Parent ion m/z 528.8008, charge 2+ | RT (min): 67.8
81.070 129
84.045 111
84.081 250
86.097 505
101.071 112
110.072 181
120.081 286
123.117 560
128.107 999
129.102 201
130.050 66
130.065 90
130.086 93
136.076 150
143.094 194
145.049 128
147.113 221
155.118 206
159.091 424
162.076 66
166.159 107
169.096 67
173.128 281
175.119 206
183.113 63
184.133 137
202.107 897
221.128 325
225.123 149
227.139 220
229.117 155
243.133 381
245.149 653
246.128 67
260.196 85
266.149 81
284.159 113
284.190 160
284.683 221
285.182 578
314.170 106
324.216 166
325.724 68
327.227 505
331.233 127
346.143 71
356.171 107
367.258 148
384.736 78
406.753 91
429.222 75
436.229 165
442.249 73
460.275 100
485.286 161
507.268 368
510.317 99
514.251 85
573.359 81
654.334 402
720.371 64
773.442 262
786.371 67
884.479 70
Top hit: [+42.0106]-LQAEIEALK
Match confidence: fair
Precursor neutral mass: 1055.587 Da
Peaks accounted for:
ion	m/z
imm. E-H2O	84.05
imm. K-NH3	84.08
imm. L/I	86.10
imm. Q	101.07
a1	128.11
y1-H2O	129.10
y1-NH3	130.09
y1	147.11
y2	260.20
b2-H2O	266.15
b2	284.16
AEI internal	314.17
y3	331.23
y8-H2O++	442.25
y4	460.28
y5	573.36
y7	773.44

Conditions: The biological material was derived from Mus musculus. Sample details: strain: C57BL/6; material: jejunum enterocytes. Protein cleavage by trypsin. Fragmentation was done with HCD.